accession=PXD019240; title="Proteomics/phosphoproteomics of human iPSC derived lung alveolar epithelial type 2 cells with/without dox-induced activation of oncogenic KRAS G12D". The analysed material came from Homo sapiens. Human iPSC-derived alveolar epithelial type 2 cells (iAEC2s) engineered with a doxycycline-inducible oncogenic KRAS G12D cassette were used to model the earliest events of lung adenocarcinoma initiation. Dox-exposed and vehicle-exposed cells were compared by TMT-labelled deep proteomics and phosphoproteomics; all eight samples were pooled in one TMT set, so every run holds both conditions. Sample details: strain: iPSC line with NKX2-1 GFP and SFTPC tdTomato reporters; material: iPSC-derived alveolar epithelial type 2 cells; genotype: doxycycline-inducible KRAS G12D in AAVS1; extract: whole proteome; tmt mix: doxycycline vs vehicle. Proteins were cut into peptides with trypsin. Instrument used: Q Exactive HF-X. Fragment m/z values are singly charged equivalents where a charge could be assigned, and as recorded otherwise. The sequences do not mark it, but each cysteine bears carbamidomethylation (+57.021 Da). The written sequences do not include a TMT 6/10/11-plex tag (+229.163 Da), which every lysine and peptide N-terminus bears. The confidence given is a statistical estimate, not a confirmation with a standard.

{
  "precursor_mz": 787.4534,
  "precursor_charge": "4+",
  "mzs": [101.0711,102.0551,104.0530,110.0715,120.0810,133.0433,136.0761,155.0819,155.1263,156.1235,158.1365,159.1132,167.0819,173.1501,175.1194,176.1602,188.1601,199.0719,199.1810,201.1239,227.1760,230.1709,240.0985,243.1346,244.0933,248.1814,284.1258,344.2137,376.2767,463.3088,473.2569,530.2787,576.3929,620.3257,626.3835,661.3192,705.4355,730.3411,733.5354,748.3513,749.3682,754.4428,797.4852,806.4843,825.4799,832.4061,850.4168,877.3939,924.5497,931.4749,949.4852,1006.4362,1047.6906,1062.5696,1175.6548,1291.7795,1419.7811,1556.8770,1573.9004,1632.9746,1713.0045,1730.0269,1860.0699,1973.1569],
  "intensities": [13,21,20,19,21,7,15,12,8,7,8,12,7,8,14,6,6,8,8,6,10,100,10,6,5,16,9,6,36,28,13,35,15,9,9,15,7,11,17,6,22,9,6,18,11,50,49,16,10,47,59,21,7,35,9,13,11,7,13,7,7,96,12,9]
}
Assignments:
ion	m/z
imm. Q	101.0711
imm. E	102.0551
imm. F	120.0810
int PG	155.0819
int LL-CO	199.1810
int TV	201.1239
int LL	227.1760
intact tag	230.1709
int LE	243.1346
int EPG	284.1258
y4-H2O^2	344.2137
y1	376.2767
y2	463.3088
b2	473.2569
y3	576.3929
b3	620.3257
int PGNK	626.3835
y4	705.4355
b4	749.3682
int PGNKQ	754.4428
y5	806.4843
int PGNKQA	825.4799
b5-H2O	832.4061
b5	850.4168
b6-H2O	931.4749
b6	949.4852
b7	1062.5696
b8	1175.6548
precursor^2	1573.9004
y11	1632.9746
y12-NH3	1713.0045
y12	1730.0269
Putative peptide: QDFETVLLLEPGNKQAVTELSK
Estimated confidence: 0.99
Modified residues: only the fixed ones; Chemical formula: C133[13C]12H239N30[15N]3O43; Calculated monoisotopic mass: 3145.7843 Da; Matched intensity: 67%; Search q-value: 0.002; Protein: RNA polymerase II-associated protein 3 (RPAP3, Q9H6T3); Position in protein: 371-392; Neutral mass: 3145.784 Da